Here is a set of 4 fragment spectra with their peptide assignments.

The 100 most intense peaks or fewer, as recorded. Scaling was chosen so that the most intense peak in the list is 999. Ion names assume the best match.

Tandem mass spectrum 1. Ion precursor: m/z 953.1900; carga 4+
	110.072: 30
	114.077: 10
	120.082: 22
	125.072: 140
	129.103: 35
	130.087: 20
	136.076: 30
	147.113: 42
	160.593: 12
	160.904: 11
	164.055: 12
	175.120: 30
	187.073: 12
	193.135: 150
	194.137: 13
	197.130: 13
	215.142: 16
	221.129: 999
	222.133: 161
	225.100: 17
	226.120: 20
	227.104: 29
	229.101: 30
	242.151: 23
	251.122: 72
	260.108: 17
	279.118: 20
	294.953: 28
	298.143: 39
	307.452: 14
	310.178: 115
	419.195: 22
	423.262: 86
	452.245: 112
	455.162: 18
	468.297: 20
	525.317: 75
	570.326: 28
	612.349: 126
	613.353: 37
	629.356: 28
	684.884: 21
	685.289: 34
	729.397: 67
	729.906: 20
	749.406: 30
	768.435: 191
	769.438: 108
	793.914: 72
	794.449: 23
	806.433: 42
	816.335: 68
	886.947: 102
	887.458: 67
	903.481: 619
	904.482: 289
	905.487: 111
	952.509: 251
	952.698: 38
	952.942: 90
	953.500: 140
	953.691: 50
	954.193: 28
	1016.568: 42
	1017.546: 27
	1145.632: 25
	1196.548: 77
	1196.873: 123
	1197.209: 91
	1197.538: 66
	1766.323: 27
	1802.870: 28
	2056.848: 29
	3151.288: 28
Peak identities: y1+ (175.120) | y4+ (468.297) | y5+ (525.317) | y6+ (612.349) | y7+ (749.406) | y8+ (806.433) | y9+ (903.481) | y9++ (452.245) | y10+ (1016.568) | y12++ (629.356) | y14++ (729.397) | y15++ (793.914) | y17++ (886.947) | y13-H2O++ (684.884) | imm. H (110.072) | y6+ isotope (613.353) | y9+ isotope (904.482) | y9+ 2nd isotope (905.487)
Likeliest peptide: (carb)-ETWGELIEKC(cam)LESMC(cam)QGEEAELQLPGHSGPPVR
Certainty: 90%
Intensity explained: 32%

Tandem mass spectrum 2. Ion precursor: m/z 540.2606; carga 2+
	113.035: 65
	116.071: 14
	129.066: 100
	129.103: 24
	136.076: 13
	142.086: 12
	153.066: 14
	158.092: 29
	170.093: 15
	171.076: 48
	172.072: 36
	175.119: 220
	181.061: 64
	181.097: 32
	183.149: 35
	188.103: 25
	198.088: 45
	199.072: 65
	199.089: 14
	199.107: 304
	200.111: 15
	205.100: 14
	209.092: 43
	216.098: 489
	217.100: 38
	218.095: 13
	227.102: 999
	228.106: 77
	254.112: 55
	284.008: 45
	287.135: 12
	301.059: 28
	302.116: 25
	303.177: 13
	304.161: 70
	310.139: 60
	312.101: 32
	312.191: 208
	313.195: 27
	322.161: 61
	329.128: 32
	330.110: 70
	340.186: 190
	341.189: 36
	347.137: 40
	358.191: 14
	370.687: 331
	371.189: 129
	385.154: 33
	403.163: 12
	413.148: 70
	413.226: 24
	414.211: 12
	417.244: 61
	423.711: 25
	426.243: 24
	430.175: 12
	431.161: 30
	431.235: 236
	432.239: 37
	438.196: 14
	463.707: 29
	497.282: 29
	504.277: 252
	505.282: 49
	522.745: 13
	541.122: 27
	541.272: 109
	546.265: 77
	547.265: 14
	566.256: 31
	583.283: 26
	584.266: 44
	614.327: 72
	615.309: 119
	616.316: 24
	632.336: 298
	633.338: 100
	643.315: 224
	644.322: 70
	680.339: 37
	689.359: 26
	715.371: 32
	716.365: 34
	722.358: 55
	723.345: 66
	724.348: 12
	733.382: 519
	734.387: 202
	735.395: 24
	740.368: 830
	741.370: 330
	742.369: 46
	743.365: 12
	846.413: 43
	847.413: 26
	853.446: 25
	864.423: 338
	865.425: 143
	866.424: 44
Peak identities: y1+ (175.119) | y2+ (304.161) | y3+ (417.244) | y4+ (504.277) | y5+ (632.336) | y6+ (733.382) | y7+ (864.423) | b2+ (216.098) | b3+ (347.137) | y1-NH3+ (158.092) | y2-NH3+ (287.135) | y5-H2O+ (614.327) | y5-NH3+ (615.309) | y6-H2O+ (715.371) | y6-H2O++ (358.191) | y7-H2O+ (846.413) | y7-H2O++ (423.711) | b2-H2O+ (198.088) | b2-NH3+ (199.072) | b3-H2O+ (329.128) | b3-NH3+ (330.110) | b4-H2O+ (430.175) | b4-NH3+ (431.161) | a2+ (188.103) | b2+ isotope (217.100) | y4+ isotope (505.282) | y5-NH3+ isotope (616.316) | y5+ isotope (633.338) | y6+ isotope (734.387) | y6+ 2nd isotope (735.395) | y7-H2O+ isotope (847.413) | y7+ isotope (865.425) | y7+ 2nd isotope (866.424)
Likeliest peptide: TNMTQSLER
Certainty: 99%
Intensity explained: 38%

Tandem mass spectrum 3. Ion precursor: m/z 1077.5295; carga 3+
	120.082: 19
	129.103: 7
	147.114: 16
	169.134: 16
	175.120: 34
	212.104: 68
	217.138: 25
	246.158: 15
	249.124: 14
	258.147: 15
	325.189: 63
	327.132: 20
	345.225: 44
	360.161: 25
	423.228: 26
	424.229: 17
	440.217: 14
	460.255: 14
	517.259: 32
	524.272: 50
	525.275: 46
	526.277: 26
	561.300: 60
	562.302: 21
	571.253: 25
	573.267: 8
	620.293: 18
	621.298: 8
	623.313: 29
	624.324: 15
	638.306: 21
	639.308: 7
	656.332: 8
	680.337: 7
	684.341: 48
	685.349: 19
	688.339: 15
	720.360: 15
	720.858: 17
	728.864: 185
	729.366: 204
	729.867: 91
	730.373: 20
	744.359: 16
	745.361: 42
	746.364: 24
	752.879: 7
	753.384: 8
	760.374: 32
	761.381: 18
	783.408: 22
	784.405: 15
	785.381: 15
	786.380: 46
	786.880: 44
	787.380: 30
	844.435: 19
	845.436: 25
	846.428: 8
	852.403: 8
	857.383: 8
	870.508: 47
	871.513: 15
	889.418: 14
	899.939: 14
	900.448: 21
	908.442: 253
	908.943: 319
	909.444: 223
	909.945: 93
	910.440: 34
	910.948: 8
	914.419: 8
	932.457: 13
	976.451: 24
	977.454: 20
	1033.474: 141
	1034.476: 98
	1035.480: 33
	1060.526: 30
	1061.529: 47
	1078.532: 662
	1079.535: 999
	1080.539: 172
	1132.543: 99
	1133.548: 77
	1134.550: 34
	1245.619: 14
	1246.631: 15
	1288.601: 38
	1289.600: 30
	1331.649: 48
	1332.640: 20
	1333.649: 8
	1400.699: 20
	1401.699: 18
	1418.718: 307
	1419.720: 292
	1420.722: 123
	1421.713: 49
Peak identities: y1+ (175.120) | y2+ (246.158) | y3+ (345.225) | y4+ (460.255) | y5+ (623.313) | y6+ (760.374) | y7+ (889.418) | y8+ (976.451) | y9+ (1033.474) | y10+ (1132.543) | y11+ (1245.619) | y12++ (680.337) | y13++ (728.864) | y14++ (786.380) | y16++ (908.442) | y13-NH3++ (720.360) | PNI internal (325.189) | DPN internal (327.132) | IMD internal (360.161) | DPNI internal (440.217) | y13-NH3++ isotope (720.858) | y13++ isotope (729.366) | y13++ 2nd isotope (729.867) | y13++ 3rd isotope (730.373) | y6+ isotope (761.381) | y14++ isotope (786.880) | y14++ 2nd isotope (787.380) | y16++ isotope (908.943) | y16++ 2nd isotope (909.444) | y16++ 3rd isotope (909.945) | y8+ isotope (977.454) | y9+ isotope (1034.476) | y9+ 2nd isotope (1035.480) | y10+ isotope (1133.548) | y10+ 2nd isotope (1134.550) | y11+ isotope (1246.631)
Likeliest peptide: IYPAVDPLDSTSRIMDPNIVGSEHYDVAR
Certainty: 90%
Intensity explained: 38%

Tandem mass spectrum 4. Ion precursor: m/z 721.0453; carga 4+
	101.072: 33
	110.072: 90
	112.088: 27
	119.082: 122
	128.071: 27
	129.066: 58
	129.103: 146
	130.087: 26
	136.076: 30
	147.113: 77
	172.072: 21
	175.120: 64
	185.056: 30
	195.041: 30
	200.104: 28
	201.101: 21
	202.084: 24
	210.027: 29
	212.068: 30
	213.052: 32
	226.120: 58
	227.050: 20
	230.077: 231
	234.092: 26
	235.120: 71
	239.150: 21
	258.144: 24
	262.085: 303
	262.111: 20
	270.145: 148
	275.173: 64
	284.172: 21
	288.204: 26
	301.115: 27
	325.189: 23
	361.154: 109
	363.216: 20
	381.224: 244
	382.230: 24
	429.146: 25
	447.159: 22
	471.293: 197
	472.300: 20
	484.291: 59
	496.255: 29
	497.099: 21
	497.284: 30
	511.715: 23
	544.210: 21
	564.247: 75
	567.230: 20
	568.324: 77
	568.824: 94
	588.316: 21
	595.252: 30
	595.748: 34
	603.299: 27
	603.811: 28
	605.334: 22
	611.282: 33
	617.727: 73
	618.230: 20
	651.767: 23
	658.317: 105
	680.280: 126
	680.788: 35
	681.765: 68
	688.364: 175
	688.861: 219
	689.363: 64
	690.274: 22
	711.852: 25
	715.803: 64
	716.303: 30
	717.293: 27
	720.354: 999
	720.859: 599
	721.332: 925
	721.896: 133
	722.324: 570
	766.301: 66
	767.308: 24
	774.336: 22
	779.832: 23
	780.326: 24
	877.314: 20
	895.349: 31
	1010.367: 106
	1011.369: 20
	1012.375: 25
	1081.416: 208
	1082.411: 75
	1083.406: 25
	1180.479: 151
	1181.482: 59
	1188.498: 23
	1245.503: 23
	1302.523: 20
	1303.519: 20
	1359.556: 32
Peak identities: y1+ (147.113) | y2+ (284.172) | y3+ (381.224) | y4+ (496.255) | y5+ (611.282) | y6+ (774.336) | y11+ (1188.498) | y12+ (1245.503) | y13+ (1302.523) | y13++ (651.767) | y14+ (1359.556) | y14++ (680.280) | y15++ (715.803) | y17++ (779.832) | b2+ (230.077) | b3+ (301.115) | b18++ (690.274) | y1-H2O+ (129.103) | y1-NH3+ (130.087) | y3-H2O+ (363.216) | b2-H2O+ (212.068) | b2-NH3+ (213.052) | b16-NH3++ (617.727) | b18-NH3++ (681.765) | b25-NH3++ (895.349) | a2+ (202.084) | GGG internal (172.072) | AGA internal (200.104) | imm. Q (101.072) | imm. H (110.072) | imm. Y (136.076) | y3+ isotope (382.230) | b16-NH3++ isotope (618.230) | y14++ isotope (680.788) | y15++ isotope (716.303) | y13+ isotope (1303.519)
Likeliest peptide: DNAGDQHGGGGGGGGGAGAAGGGGGGENYDDPHK with an M+1 precursor
Certainty: 90%
Intensity explained: 21%

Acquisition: Organism: Homo sapiens. The experiment used HCD for fragmentation.